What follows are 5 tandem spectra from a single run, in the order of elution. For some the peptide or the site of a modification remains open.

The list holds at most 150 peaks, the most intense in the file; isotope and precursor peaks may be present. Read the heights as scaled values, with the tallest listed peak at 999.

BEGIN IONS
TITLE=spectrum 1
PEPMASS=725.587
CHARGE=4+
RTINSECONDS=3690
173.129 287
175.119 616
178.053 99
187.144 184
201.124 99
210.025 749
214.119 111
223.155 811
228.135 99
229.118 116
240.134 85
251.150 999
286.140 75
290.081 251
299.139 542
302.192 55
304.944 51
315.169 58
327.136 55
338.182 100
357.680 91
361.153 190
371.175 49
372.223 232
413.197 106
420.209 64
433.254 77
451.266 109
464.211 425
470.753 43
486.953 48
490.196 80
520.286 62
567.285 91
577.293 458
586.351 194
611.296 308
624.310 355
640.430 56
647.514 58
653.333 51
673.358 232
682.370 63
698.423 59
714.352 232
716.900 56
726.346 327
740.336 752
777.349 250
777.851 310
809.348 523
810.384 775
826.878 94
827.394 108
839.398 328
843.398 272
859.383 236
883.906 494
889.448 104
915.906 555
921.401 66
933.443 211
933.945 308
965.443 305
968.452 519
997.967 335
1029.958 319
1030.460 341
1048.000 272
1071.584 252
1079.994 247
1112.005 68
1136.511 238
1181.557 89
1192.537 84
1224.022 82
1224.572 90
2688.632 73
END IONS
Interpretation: HLSLC(+57.02)EVEVNVGSRPDM(+15.99)DEHLSSDR via the M+2 peak
Posterior probability: 95%
Bonds covered: 15 of 24 | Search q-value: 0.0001
Marked peaks: int(LS-28) (173.13); y1 (175.12); int(LS) (201.12); int(VN) (214.12); a2 (223.16); int(EV) (229.12); b2 (251.15); int(C(+57.02)E) (290.08); b3 (338.18); y6(2+) (357.68); int(SLC(+57.02)) (361.15); y7-18(2+) (413.20); b7(2+) (420.21); b4-18 (433.25); b4 (451.27); y4 (464.21); int(SLC(+57.02)E) (490.20); y5 (577.29); b5 (611.30); y6 (714.35); b6 (740.34); y14-64(2+) (777.35); y14-64(2+) M+1 (777.85); y14(2+) (809.35); b7 (839.40); y7 (843.40); y16-64(2+) (883.91); y16(2+) (915.91); y17-64(2+) (933.44); y17-64(2+) M+1 (933.95); y17(2+) (965.44); b8 (968.45); y18-64(2+) (997.97); y18(2+) (1029.96); y18(2+) M+1 (1030.46); b10 (1181.56); y21(2+) (1224.02)

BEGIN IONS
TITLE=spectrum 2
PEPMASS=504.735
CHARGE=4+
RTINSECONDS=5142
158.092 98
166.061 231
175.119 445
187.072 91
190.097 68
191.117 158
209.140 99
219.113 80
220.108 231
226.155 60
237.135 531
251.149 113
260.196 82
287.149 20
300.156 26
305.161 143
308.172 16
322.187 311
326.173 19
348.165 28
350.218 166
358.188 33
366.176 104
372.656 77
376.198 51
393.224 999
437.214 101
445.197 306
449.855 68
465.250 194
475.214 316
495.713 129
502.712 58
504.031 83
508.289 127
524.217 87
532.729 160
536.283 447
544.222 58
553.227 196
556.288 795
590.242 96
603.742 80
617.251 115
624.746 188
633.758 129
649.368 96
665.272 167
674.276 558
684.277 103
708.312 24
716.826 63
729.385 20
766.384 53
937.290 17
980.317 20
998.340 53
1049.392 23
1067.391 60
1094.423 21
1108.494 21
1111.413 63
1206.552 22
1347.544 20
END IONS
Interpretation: VHLDAITSDDAGNIYAFR plus a calcium ion in place of two protons (+37.947 Da), site not determined
Posterior probability: 90%
Marked peaks: y1-17 (158.09); y1 (175.12); int(DA) (187.07); int(AF-28) (191.12); a2 (209.14); int(AF) (219.11); b2 (237.14); int(HL) (251.15); int(LDA) (300.16); y2-17 (305.16); y2 (322.19); b3 (350.22); int(HLD) (366.18); y3-17 (376.20); y3 (393.22); int(HLDA) (437.21); b4 (465.25); b9(2+) (495.71); a5 (508.29); b5 (536.28); b10-18(2+) (544.22); b10(2+) (553.23); y4 (556.29); y10(2+) (590.24); b12(2+) (617.25); y11-18(2+) (624.75); y11(2+) (633.76); b6 (649.37); b13-18(2+) (665.27); b13(2+) (674.28); y12(2+) (684.28); y6-17 (766.38); b13 (1347.54)

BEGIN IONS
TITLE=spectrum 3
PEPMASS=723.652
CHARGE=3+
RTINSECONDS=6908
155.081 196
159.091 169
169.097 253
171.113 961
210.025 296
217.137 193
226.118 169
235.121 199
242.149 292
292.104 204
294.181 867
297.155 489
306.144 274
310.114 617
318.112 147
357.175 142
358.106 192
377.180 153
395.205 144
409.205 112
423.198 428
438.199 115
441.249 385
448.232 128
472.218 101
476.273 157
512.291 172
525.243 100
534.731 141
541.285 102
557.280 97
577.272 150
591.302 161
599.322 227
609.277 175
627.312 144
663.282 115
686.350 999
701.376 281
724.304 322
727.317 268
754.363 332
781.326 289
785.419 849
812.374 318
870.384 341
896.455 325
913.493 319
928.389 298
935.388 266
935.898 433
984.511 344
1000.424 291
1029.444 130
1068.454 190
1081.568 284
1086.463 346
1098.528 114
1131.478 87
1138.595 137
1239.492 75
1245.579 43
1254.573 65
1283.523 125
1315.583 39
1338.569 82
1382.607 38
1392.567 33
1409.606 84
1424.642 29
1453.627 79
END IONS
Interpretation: GLEMDAVAVTEEGQPYFFK plus a calcium ion in place of two protons (+37.947 Da), site not determined
Posterior probability: 90%
Marked peaks: b2 (171.11); int(AVA) (242.15); y2 (294.18); int(MDA) (318.11); int(DAVA) (357.18); y3 (441.25); y5 (701.38); y12(2+) (727.32); y14(2+) (812.37); b12 (1283.52); y11 (1382.61); y12 (1453.63)

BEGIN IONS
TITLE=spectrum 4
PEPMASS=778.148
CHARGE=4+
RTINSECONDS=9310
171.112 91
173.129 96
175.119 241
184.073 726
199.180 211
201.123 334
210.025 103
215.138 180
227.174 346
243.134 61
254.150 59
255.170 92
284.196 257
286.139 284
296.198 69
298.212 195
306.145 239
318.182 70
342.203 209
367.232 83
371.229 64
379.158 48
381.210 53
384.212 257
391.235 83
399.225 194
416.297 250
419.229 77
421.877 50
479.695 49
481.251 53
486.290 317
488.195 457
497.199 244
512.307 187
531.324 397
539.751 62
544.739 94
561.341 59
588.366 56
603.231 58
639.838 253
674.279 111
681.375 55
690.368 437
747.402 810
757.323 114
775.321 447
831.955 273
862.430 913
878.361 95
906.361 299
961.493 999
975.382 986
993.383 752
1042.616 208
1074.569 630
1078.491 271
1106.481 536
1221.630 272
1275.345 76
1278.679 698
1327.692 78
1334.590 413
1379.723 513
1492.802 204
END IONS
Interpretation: N(+0.98)SERDATMSILDIGLLTGFIVDTDDLKR
Posterior probability: 90%
Bonds covered: 19 of 27 | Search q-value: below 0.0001
Marked peaks: int(IG) (171.11); int(SI-28) (173.13); y1 (175.12); int(IL-28) (199.18); int(SI) (201.12); int(LT) (215.14); int(IL) (227.17); int(IGL) (284.20); int(DIG) (286.14); int(TGF) (306.15); int(GFI) (318.18); int(ILD) (342.20); b7-18(2+) (379.16); int(LDIG) (399.23); y3 (416.30); int(LTGF) (419.23); y8(2+) (481.25); b9-18(2+) (488.20); b9(2+) (497.20); y4 (531.32); b10-18(2+) (544.74); b5 (603.23); y11(2+) (639.84); b6 (674.28); y12(2+) (690.37); y6 (747.40); b7-18 (757.32); b7 (775.32); y15(2+) (831.96); y7 (862.43); a8 (878.36); b8 (906.36); y8 (961.49); b9-18 (975.38); b9 (993.38); y9 (1074.57); b10 (1106.48); y10 (1221.63); y11 (1278.68); b12 (1334.59); y12 (1379.72); y13 (1492.80)

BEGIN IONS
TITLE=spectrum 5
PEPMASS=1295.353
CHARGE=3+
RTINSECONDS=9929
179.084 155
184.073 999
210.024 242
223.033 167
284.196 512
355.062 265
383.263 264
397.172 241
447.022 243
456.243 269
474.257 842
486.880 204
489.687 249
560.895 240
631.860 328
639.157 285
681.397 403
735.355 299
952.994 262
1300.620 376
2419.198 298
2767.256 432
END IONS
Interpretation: LAVVPEMAPLLQVLVYSMLPSETVIAYSMNFPTEK via the M+3 peak
Posterior probability: 60%
Marked peaks: b3 (284.20); b4 (383.26); y4-18 (456.24); y4 (474.26); y11 (1300.62)

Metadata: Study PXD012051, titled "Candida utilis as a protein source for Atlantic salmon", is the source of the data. Organism: Salmo salar. The sample: material: blood plasma. The protease used was trypsin. The instrument in this experiment was Q Exactive.